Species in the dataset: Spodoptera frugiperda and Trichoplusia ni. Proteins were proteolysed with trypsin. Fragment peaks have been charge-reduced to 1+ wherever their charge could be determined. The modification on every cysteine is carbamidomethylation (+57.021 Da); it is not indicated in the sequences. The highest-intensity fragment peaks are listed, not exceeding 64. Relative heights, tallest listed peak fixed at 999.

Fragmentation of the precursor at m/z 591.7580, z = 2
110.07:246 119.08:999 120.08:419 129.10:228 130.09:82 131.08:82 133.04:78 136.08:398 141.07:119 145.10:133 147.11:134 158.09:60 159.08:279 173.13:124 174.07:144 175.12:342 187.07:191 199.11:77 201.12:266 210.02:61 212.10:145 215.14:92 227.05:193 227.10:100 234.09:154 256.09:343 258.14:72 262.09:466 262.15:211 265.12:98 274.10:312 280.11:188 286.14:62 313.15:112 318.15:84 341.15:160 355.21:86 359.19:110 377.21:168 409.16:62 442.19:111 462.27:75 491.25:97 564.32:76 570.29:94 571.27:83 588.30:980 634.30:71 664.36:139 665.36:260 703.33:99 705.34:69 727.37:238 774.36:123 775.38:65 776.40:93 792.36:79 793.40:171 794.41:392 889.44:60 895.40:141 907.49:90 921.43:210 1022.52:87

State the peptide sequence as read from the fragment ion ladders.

The precursor m/z of 591.7580 at charge 2+ translates to a neutral mass of 1181.501 Da.

y ladder, read from the C-terminal end, beginning with water plus a proton (19.018):
y1 147.11: +128.09 = K
y3 377.21: +230.10 = tentatively E + T, or M + V, order unknown
y4 491.25: +114.04 = N
y5 588.30: +97.05 = P
y6 703.33: +115.03 = D
y7 774.36: +71.03 = A
y8 921.43: +147.07 = F
Taking the last y ion from MH+ leaves 261.08 = tentatively C(+57.02) + T, or M(+15.99) + N, order unknown

b-ion ladder, read starting at the N-terminus, from a single proton (1.007):
b2 262.09: +261.08 = tentatively C(+57.02) + T, or M(+15.99) + N, order unknown
b3 409.16: +147.07 = F

Sequence with mass gaps: {261.08}FADPN{230.10}K.

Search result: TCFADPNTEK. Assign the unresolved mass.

261.08: TC[+57.0215], 261.078 by calculation
230.10: TE, 230.090 by calculation
Total: 1181.502 Da calculated, 1181.501 Da from the precursor.

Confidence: 99%
Identified fragments:
* 120.08 = imm F
* 129.10 = y1-H2O
* 130.09 = y1-NH3
* 133.04 = imm C(cam)
* 147.11 = y1
* 234.09 = a2
* 258.14 = y2-H2O
* 262.09 = b2
* 286.14 = y5-NH3²⁺
* 313.15 = int. PNT
* 359.19 = y3-H2O
* 377.21 = y3
* 409.16 = b3
* 442.19 = int. PNTE
* 491.25 = y4
* 570.29 = y5-H2O
* 571.27 = y5-NH3
* 588.30 = y5
* 703.33 = y6
* 774.36 = y7
* 921.43 = y8